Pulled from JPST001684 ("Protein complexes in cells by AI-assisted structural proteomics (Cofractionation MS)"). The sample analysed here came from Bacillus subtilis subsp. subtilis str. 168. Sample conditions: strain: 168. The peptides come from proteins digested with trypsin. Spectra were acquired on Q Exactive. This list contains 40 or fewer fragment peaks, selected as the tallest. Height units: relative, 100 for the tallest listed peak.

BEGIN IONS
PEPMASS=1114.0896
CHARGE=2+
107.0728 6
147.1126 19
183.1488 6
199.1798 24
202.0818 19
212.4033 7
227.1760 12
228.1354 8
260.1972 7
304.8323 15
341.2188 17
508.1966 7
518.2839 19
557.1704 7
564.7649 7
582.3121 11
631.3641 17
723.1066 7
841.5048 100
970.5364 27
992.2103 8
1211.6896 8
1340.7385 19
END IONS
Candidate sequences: {"LINSETTQEQLEPIIEEIK": "99%"}
Molecular formula: C97H163N23O36 | Monoisotopic mass: 2226.1631 Da | Intensity explained: 81% | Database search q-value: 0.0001 | Protein's organism: Bacillus subtilis | Neutral mass: 2226.165 Da | Order not shown by the fragments: S4-Q8, Q10-L11, P13-I14
Peaks accounted for: {"y1": 147.1126, "y2": 260.1972, "y4": 518.2839, "y5": 631.3641, "y7": 841.5048, "y8": 970.5364, "y10": 1211.6896, "y11": 1340.7385, "b2": 227.1760, "b3": 341.2188, "a2": 199.1798, "internal NS": 202.0818, "internal IN": 228.1354, "internal PIIEE": 582.3121}